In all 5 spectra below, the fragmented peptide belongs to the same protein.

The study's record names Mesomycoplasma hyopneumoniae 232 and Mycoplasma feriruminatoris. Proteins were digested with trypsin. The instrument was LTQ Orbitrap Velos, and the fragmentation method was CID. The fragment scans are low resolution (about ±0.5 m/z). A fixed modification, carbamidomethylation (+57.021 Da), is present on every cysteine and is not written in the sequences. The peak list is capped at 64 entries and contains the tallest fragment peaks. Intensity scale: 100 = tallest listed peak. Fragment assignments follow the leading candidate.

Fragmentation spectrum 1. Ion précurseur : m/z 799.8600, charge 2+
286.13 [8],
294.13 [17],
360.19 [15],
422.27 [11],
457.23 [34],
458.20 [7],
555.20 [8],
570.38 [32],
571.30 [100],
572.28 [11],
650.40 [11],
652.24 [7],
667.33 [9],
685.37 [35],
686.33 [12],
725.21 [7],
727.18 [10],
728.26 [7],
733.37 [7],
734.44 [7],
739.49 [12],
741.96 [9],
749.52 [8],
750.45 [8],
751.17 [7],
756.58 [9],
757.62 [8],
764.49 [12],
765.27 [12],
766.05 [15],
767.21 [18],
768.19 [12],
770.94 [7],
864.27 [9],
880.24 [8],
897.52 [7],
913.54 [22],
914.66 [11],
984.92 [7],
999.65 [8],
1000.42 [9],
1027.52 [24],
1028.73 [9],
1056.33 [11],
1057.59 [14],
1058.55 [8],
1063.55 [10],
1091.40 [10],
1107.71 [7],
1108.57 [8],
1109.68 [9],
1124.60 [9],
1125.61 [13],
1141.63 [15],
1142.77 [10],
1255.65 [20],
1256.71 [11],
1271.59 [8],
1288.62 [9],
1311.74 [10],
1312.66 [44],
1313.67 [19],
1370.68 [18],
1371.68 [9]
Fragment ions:
  294.13 y2
  457.23 y3
  570.38 y4
  685.37 y5
  913.54 y7
  1027.52 y8
  1141.63 y9
  571.30 y9^2
  1255.65 y10
  1370.68 y11
  458.20 b4
  572.28 b5
  667.33 y5-18
  555.20 b5-17
  897.52 b8-17
  1288.62 b11-17
  1124.60 y9-17 or b10-18
  914.66 y7 M+1
  1142.77 y9 M+1
  1256.71 y10 M+1
  1371.68 y11 M+1
Plausible peptides: {"NNDNNNDLDLYFK": 0.99}

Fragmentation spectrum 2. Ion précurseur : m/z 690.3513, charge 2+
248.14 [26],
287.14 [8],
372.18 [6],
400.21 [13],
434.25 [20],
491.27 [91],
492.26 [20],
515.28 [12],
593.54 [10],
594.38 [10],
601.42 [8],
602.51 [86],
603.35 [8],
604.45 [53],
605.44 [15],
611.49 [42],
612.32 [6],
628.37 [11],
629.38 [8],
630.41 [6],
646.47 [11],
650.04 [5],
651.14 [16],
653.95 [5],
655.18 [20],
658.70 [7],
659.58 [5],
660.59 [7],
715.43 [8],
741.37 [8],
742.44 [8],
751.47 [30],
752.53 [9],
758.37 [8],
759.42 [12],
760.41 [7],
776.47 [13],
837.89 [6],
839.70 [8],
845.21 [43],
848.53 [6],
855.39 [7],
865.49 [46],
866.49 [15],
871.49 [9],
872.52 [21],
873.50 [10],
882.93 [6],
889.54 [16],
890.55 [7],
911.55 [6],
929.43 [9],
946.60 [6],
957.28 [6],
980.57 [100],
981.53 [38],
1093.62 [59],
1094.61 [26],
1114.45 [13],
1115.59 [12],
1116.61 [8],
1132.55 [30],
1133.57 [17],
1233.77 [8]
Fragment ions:
  248.14 y2
  434.25 y3
  491.27 y4
  604.45 y5
  751.47 y6
  865.49 y7
  980.57 y8
  1093.62 y9
  611.49 y10^2
  655.18 y11^2
  287.14 b3
  400.21 b4
  515.28 b5
  776.47 b7
  889.54 b8
  946.60 b9
  1132.55 b10
  1233.77 b11
  848.53 y7-17
  602.51 y10-18^2
  758.37 b7-18
  759.42 b7-17
  871.49 b8-18
  872.52 b8-17
  929.43 b9-17
  372.18 a4
  492.26 y4 M+1
  605.44 y5 M+1
  752.53 y6 M+1
  760.41 b7-17 M+1
  866.49 y7 M+1
  873.50 b8-17 M+1
  890.55 b8 M+1
  981.53 y8 M+1
  1094.61 y9 M+1
  1133.57 b10 M+1
Plausible peptides: {"ASQLDNFLGWTK": 0.99}

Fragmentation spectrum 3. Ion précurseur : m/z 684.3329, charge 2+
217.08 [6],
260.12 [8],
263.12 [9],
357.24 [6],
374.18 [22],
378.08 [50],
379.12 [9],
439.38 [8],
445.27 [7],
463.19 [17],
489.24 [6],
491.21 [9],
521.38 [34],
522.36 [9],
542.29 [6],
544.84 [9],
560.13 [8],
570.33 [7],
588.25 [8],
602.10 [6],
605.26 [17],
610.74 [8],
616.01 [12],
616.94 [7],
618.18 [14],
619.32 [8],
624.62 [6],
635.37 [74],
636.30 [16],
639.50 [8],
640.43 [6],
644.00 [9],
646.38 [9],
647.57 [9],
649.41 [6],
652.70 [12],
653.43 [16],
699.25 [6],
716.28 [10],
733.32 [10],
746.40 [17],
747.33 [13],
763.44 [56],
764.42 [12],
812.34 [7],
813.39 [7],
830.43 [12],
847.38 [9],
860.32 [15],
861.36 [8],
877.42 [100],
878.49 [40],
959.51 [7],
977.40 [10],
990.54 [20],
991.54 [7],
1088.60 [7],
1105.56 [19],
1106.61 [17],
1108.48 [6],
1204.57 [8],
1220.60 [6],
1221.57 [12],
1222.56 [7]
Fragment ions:
  260.12 y2
  374.18 y3
  521.38 y4
  635.37 y5
  763.44 y6
  877.42 y7
  439.38 y7^2
  990.54 y8
  1105.56 y9
  1220.60 y10
  610.74 y10^2
  263.12 b2
  378.08 b3
  491.21 b4
  605.26 b5
  733.32 b6
  847.38 b7
  1108.48 b9
  1221.57 b10
  357.24 y3-17
  746.40 y6-17
  1088.60 y9-17
  588.25 b5-17
  716.28 b6-17
  830.43 b7-17
  977.40 b8-17
  1204.57 b10-17
  463.19 a4
  379.12 b3 M+1
  522.36 y4 M+1
  636.30 y5 M+1
  764.42 y6 M+1
  878.49 y7 M+1
  991.54 y8 M+1
  1106.61 y9 M+1
  1222.56 b10 M+1
Plausible peptides: {"FDDLNQNFNLK": 0.99}

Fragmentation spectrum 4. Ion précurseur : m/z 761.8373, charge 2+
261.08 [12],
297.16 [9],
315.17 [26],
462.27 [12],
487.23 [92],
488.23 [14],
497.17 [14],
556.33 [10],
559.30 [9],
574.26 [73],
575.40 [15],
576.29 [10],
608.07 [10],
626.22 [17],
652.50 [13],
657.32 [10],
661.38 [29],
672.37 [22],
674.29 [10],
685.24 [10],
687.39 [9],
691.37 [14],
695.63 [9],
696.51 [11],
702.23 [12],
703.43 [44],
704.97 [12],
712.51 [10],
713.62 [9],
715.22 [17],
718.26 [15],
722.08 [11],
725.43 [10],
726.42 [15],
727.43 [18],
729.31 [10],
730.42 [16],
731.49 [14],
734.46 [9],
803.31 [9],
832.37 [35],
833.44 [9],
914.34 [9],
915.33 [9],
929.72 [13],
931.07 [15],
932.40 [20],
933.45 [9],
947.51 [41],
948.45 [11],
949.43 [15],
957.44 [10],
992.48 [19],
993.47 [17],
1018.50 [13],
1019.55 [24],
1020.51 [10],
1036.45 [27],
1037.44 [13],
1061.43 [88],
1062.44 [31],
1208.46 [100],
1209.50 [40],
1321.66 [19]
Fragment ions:
  261.08 y2
  487.23 y4
  574.26 y5
  703.43 y6
  832.37 y7
  947.51 y8
  1061.43 y9
  1208.46 y10
  1321.66 y11
  661.38 y11^2
  704.97 y12^2
  315.17 b3
  462.27 b4
  576.29 b5
  691.37 b6
  949.43 b8
  1036.45 b9
  297.16 b3-18
  559.30 b5-17
  674.29 b6-17
  803.31 b7-17
  932.40 b8-17
  1018.50 b9-18
  488.23 y4 M+1
  575.40 y5 M+1
  833.44 y7 M+1
  933.45 b8-17 M+1
  948.45 y8 M+1
  1037.44 b9 M+1
  1062.44 y9 M+1
  1209.50 y10 M+1
Plausible peptides: {"NSLFNDEESPENK": 0.99}

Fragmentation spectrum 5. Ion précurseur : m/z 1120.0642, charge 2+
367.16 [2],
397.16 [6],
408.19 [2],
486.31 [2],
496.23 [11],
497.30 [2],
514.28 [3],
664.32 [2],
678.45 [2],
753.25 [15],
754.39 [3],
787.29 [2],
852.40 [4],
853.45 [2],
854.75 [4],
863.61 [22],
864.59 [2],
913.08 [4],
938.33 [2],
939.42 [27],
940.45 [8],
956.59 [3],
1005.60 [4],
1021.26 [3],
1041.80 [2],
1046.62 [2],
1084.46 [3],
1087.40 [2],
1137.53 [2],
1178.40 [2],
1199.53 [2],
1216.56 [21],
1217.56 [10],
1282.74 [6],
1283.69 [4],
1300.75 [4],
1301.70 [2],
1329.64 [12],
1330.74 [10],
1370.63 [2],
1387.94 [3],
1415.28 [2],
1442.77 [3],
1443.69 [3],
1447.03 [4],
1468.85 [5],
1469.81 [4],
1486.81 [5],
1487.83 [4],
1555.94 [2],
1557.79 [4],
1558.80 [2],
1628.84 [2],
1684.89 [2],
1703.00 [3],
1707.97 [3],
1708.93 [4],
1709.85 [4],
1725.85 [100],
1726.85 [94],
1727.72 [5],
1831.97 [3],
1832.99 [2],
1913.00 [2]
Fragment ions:
  408.19 y3
  753.25 y6
  852.40 y7
  939.42 y8
  1216.56 y10
  1329.64 y11
  1442.77 y12
  1557.79 y13
  1628.84 y14
  1725.85 y15
  863.61 y15^2
  913.08 y16^2
  956.59 y17^2
  514.28 b5
  1137.53 b11
  1300.75 b12
  1486.81 b14
  1703.00 b16
  1831.97 b17
  1084.46 y9-18
  1199.53 y10-17
  1707.97 y15-18
  1708.93 y15-17
  397.16 b4-18
  496.23 b5-18
  664.32 b7-18
  1005.60 b10-18
  1282.74 b12-18
  1370.63 b13-17
  1468.85 b14-18
  1684.89 b16-18
  486.31 a5
  754.39 y6 M+1
  853.45 y7 M+1
  940.45 y8 M+1
  1217.56 y10 M+1
  1301.70 b12 M+1
  1330.74 y11 M+1
  1443.69 y12 M+1
  1487.83 b14 M+1
  1558.80 y13 M+1
  1709.85 y15-17 M+1
  1726.85 y15 M+1
  1832.99 b17 M+1
Plausible peptides: {"VVESVPADLLNYSVSEENFK": 0.99}

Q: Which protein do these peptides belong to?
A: Uncharacterized protein (mhp107, Q601U4, Mesomycoplasma hyopneumoniae).

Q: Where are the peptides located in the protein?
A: FDDLNQNFNLK (129-139), NSLFNDEESPENK (487-499), ASQLDNFLGWTK (754-765), VVESVPADLLNYSVSEENFK (897-916), NNDNNNDLDLYFK (932-944).

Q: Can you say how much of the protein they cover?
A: A total of 69 of 1032 residues (7%).